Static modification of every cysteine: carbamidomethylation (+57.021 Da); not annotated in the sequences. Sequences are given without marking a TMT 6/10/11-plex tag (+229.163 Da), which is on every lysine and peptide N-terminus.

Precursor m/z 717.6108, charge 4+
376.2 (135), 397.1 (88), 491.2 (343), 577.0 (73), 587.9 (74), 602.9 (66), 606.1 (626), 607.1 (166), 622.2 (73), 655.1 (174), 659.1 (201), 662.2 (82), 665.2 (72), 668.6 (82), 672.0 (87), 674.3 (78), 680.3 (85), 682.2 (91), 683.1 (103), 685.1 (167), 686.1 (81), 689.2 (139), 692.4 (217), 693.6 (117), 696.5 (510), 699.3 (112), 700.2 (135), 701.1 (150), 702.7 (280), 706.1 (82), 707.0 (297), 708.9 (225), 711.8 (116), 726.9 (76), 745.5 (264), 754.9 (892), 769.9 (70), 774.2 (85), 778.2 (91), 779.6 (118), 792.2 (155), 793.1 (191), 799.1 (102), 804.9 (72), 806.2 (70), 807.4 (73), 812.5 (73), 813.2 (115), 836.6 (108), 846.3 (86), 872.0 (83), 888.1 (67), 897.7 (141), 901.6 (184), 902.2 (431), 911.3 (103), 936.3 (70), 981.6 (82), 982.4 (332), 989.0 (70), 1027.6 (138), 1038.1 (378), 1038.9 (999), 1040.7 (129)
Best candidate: QQWFDLFSDVHAVCLWDDK
Match confidence: high, 90%
Chemical formula: C127[13C]8H193N29[15N]2O36S; Mass error: -0.5 ppm; From protein: Cullin-5 (Cul5, Q9D5V5); Taxon: Mus musculus; Measured neutral mass: 2866.414 Da; Order not shown by the fragments: Q1-W3, F4-L6, F7-V13
Fragment assignments:
y1	376.2
y2	491.2
y3	606.1
y3 iso1	607.1
b3	672.0
y4-18	774.2
y4	792.2
b13(2+)	902.2
y13(2+)	911.3
b14(2+)	982.4
b15(2+)	1038.9

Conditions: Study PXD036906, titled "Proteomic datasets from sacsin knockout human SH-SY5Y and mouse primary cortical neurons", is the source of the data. The sample comes from Mus musculus. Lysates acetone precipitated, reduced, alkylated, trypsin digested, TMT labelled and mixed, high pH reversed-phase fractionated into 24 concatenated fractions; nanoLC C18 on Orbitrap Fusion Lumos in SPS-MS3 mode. The peptides result from digestion with trypsin. The fragments were produced by CID. Fragment m/z values are accurate only to about 0.5.